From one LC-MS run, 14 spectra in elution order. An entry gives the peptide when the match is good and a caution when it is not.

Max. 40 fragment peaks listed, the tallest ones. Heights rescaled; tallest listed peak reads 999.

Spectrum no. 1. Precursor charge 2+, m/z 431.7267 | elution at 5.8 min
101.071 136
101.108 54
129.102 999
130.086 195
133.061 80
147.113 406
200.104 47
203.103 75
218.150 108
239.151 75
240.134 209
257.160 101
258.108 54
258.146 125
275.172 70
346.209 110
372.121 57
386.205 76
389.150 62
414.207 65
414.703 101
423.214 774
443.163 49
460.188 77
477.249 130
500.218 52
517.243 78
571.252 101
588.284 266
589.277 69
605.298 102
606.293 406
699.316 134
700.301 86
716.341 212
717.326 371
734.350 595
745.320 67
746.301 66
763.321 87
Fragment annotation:
- imm. Q, 101.07
- a1, 101.11
- y1-H2O, 129.10
- y1-NH3, 130.09
- y1, 147.11
- internal-AQ, 200.10
- b2-H2O, 239.15
- b2-NH3, 240.13
- b2, 257.16
- internal-QE, 258.11
- y2-NH3, 258.15
- y2, 275.17
- y3, 346.21
- b3, 386.21
- internal-QEM, 389.15
- precursor-NH3++, 423.21
- internal-QEMA, 460.19
- y4, 477.25
- b4-NH3, 500.22
- b4, 517.24
- b5-NH3, 571.25
- b5, 588.28
- y5, 606.29
- b6-NH3, 699.32
- b6, 716.34
- y6-NH3, 717.33
- y6, 734.35
Ranked matches:
#1 KQEMAQK: 99%
Formula: C35H63N11O12S

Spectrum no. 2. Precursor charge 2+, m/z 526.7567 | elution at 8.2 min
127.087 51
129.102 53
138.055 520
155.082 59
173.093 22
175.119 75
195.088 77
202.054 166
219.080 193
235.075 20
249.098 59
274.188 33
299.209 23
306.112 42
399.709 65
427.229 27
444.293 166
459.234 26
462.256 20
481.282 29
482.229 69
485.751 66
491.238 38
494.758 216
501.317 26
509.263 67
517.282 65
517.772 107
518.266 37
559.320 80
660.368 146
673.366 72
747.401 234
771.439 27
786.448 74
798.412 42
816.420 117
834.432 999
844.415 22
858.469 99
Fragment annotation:
- b2-CH4SO, 155.08
- y1, 175.12
- b2, 219.08
- internal-M(+15.99)S, 235.08
- y2, 274.19
- b3, 306.11
- y4, 444.29
- y9-H2O++, 482.23
- y9++, 491.24
- precursor-CH4SO++, 494.76
- y5, 559.32
- y6, 660.37
- y7, 747.40
- y8-H2O, 816.42
- y8, 834.43
Ranked matches:
#1 AM(+15.99)SSTDGLVR: 99%
Formula: C41H73N13O17S

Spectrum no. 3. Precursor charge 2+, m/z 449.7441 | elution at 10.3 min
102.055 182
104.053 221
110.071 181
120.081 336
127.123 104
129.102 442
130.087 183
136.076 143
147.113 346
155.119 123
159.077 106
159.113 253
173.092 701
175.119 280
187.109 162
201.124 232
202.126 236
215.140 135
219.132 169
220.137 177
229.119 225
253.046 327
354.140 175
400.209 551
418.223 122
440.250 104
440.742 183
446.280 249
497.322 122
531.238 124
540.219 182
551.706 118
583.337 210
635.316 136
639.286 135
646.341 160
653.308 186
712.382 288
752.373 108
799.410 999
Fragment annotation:
- imm. E, 102.06
- imm. H, 110.07
- y1-H2O, 129.10
- y1-NH3, 130.09
- y1, 147.11
- a2, 159.11
- b2, 187.11
- internal-SEH, 354.14
- y6++, 400.21
- precursor-H2O++, 440.74
- y3, 446.28
- internal-SEHW, 540.22
- y4, 583.34
- b5, 639.29
- y5, 712.38
- b6, 752.37
- y6, 799.41
Ranked matches:
#1 VSEHWLK: 99%
Formula: C42H63N11O11

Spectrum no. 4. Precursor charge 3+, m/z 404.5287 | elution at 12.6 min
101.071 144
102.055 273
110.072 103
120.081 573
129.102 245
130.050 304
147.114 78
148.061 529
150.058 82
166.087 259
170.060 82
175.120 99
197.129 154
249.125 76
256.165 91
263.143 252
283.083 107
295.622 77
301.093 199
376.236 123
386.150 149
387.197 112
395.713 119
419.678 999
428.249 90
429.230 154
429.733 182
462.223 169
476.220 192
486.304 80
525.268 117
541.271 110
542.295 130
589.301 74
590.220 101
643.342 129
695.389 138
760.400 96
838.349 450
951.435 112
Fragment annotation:
- imm. E, 102.06
- imm. H, 110.07
- imm. F, 120.08
- y1-H2O, 130.05
- y1, 148.06
- b2, 249.13
- b7++, 419.68
- b8++, 476.22
- b7, 838.35
- b8, 951.44
Ranked matches:
#1 FTHEHADLLE: 70%
#2 none of these: 30%

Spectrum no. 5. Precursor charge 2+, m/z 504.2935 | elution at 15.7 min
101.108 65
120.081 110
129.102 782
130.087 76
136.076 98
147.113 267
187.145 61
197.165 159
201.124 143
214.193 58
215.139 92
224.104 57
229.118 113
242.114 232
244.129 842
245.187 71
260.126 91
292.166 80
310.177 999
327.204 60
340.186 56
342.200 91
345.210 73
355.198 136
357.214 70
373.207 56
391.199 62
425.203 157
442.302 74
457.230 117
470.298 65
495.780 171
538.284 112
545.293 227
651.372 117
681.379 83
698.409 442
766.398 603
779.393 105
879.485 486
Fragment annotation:
- a1, 101.11
- y1-H2O, 129.10
- y1-NH3, 130.09
- imm. Y, 136.08
- y1, 147.11
- internal-ID-CO, 201.12
- a2, 214.19
- internal-ID, 229.12
- y2-H2O, 292.17
- y2, 310.18
- b3-NH3, 340.19
- internal-IDI, 342.20
- b3, 357.21
- y3, 425.20
- a4, 442.30
- internal-DIID, 457.23
- b4, 470.30
- precursor-NH3++, 495.78
- y4, 538.28
- y5, 651.37
- b6-NH3, 681.38
- b6, 698.41
- y6, 766.40
- y7, 879.49
Ranked matches:
#1 KIDIIDYK: 99%
Formula: C47H78N10O14

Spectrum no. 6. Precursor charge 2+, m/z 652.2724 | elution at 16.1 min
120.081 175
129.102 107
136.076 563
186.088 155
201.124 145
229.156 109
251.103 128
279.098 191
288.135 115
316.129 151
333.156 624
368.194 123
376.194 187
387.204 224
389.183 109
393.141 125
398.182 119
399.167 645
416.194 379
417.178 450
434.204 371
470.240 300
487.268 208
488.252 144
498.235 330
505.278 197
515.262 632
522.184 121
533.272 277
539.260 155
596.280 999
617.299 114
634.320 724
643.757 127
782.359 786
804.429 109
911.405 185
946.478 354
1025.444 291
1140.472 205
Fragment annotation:
- imm. Y, 136.08
- a2, 251.10
- b2, 279.10
- y3, 376.19
- b3, 393.14
- b4, 522.18
- y4, 539.26
- y5, 596.28
- precursor-NH3++, 643.76
- y6, 782.36
- y7, 911.41
- y8, 1025.44
- y9, 1140.47
Ranked matches:
#1 YDNEWGYSNR: 99%
Formula: C57H74N16O20

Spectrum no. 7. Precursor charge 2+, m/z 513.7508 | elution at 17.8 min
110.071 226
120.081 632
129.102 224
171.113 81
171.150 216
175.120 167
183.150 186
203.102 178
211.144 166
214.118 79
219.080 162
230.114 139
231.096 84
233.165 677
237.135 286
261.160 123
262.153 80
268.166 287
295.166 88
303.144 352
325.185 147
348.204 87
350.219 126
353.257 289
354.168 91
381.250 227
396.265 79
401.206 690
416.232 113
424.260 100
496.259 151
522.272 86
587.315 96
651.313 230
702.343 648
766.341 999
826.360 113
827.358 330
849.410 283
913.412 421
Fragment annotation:
- imm. F, 120.08
- y1, 175.12
- a2, 233.17
- b2, 261.16
- y2, 262.15
- y4, 522.27
- y5-CH4SO, 587.32
- y5, 651.31
- y6-CH4SO, 702.34
- y6, 766.34
- y7-CH4SO, 849.41
- y7, 913.41
Ranked matches:
#1 LFDEM(+15.99)LSR: 99%
Formula: C44H71N11O15S

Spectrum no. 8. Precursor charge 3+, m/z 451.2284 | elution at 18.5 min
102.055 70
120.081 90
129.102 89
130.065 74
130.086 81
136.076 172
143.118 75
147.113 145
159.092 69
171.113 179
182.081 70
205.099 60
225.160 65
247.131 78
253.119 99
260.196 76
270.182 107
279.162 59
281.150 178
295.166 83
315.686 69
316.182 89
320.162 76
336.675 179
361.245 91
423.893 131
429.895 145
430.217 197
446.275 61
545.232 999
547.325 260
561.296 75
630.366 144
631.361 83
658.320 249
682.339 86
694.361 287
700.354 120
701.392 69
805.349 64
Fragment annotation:
- imm. E, 102.06
- y1-H2O, 129.10
- y1-NH3, 130.09
- y1, 147.11
- imm. W, 159.09
- y2, 260.20
- y3, 361.25
- precursor-CH4SO+++, 429.90
- b5, 545.23
- y4, 547.33
- y5-CH4SO, 630.37
- b6, 658.32
- y5, 694.36
- b7, 805.35
Ranked matches:
#1 RGSEDIM(+15.99)WTIK: 98%
Formula: C58H94N16O19S

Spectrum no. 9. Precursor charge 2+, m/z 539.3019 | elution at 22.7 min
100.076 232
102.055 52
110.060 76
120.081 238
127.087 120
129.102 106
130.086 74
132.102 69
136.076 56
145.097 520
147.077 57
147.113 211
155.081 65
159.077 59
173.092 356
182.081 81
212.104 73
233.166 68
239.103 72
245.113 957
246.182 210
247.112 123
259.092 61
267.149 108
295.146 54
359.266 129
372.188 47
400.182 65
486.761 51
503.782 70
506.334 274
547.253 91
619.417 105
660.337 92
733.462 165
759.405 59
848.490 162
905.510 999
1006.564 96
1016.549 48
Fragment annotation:
- imm. F, 120.08
- y1-H2O, 129.10
- y1-NH3, 130.09
- a2, 145.10
- y1, 147.11
- b2-H2O, 155.08
- internal-TG, 159.08
- b2, 173.09
- b3-H2O, 212.10
- y2, 246.18
- y3, 359.27
- internal-GDNI, 400.18
- y9++, 503.78
- y4, 506.33
- y5, 619.42
- y6, 733.46
- y7, 848.49
- y8, 905.51
- y9, 1006.56
Ranked matches:
#1 ATGDNIFIVK: 99%
Formula: C49H80N12O15

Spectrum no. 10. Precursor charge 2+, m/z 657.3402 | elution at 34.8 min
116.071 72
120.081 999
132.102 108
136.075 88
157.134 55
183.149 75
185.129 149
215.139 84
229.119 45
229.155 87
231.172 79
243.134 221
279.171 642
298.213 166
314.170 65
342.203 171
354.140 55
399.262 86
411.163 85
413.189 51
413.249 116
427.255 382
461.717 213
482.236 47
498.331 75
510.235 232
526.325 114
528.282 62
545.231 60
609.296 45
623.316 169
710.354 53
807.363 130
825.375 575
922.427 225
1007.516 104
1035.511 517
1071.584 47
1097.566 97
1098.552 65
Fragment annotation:
- imm. F, 120.08
- y1, 132.10
- y2, 279.17
- b3, 354.14
- b4, 411.16
- b8++, 413.19
- b9++, 461.72
- a5, 482.24
- b5, 510.24
- b6, 623.32
- b7, 710.35
- b8-H2O, 807.36
- b8, 825.38
- b9, 922.43
- a10, 1007.52
- b10, 1035.51
Ranked matches:
#1 SEHGVISDPIFL: 99%
Formula: C60H92N14O19

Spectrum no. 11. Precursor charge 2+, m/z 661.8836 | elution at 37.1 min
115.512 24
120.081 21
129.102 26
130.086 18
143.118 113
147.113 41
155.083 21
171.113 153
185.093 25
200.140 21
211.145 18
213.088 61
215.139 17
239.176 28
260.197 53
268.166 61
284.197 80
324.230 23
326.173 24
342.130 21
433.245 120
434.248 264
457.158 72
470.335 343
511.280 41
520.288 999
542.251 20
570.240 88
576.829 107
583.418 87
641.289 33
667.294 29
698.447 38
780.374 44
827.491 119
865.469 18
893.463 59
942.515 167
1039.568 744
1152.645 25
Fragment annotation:
- y1-H2O, 129.10
- y1-NH3, 130.09
- a2, 143.12
- y1, 147.11
- b2, 171.11
- internal-PD-CO, 185.09
- internal-IP, 211.15
- internal-PD, 213.09
- y2, 260.20
- b3, 284.20
- internal-IIP, 324.23
- internal-IPD, 326.17
- internal-PDE, 342.13
- internal-PDED, 457.16
- y4, 470.34
- y9-H2O++, 511.28
- y9++, 520.29
- internal-PDEDI, 570.24
- y10++, 576.83
- y5, 583.42
- internal-PDEDIP, 667.29
- y6, 698.45
- y7, 827.49
- y8, 942.52
- y9, 1039.57
- y10, 1152.65
Ranked matches:
#1 GIIPDEDIPLLK: 99%
Formula: C61H103N13O19

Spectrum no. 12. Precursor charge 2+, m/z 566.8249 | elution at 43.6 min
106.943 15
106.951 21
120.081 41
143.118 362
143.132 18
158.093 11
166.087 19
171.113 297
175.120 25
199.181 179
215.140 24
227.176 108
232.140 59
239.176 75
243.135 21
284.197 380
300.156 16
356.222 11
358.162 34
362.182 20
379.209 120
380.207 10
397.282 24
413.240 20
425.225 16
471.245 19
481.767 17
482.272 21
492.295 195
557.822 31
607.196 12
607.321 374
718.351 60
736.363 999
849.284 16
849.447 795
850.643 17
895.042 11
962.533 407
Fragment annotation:
- imm. F, 120.08
- a2, 143.12
- y1-NH3, 158.09
- b2, 171.11
- y1, 175.12
- internal-LL-CO, 199.18
- internal-LE-CO, 215.14
- internal-LL, 227.18
- y2, 232.14
- internal-LE, 243.14
- b3, 284.20
- internal-LED, 358.16
- y3-NH3, 362.18
- y3, 379.21
- b4, 397.28
- y7++, 425.23
- internal-LLED, 471.25
- y8++, 481.77
- y4, 492.30
- precursor-H2O++, 557.82
- y5, 607.32
- y6-H2O, 718.35
- y6, 736.36
- y7, 849.45
- y8, 962.53
Ranked matches:
#1 GLLLEDIFGR: 50%
#2 GILLEDIFGR: 50%

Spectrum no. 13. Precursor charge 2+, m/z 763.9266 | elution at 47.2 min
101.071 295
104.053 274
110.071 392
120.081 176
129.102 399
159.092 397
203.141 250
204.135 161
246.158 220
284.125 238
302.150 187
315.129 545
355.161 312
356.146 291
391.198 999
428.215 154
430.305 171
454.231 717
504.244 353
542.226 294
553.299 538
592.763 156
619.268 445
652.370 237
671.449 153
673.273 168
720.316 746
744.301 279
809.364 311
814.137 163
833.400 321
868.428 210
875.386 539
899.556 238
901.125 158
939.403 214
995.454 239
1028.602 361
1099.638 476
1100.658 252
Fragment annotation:
- imm. Q, 101.07
- y1-H2O, 129.10
- y2, 204.14
- b3, 315.13
- b4, 428.22
- y4, 430.31
- y7, 671.45
- y9, 899.56
- y10, 1028.60
- y11, 1099.64
Ranked matches:
#1 ADQLAEEVAAVIIGK: 99%
Formula: C67H115N17O23

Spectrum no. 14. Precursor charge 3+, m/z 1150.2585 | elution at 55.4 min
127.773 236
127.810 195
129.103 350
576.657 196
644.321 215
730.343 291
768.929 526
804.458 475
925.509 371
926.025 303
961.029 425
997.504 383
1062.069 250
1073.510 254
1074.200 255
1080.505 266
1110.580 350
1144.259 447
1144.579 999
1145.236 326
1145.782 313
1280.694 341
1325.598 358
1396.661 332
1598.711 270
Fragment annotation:
- b7, 730.34
- b16++, 768.93
- b17++, 804.46
- b19++, 925.51
- b20++, 961.03
- b10, 997.50
- b22++, 1062.07
- y31+++, 1074.20
- b11, 1110.58
- precursor-NH3+++, 1144.26
- b13, 1280.69
- y11, 1325.60
- y12, 1396.66
- y14, 1598.71
Ranked matches:
#1 RAGTENTPGIIGLGKAAELAMANMEQEAAYLTR isolated at M+1: 90%
Formula: C146H243N43O49S2

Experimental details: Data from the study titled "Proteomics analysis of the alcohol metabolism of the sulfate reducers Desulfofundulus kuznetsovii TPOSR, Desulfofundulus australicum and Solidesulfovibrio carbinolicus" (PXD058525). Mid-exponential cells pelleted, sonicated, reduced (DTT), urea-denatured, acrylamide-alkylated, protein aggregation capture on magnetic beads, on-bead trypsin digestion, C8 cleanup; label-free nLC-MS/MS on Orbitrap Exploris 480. Recorded for this sample: organism: Desulfofundulus kuznetsovii; strain: TPOSR; material: cells; genotype: wild type; treatment: electron donor: lactate (control); dose: 20 mM; time: mid-exponential phase; setting: 55 °C. The peptides come from proteins digested with trypsin. The mass spectrometer used was Orbitrap Exploris 480, with HCD as the fragmentation method.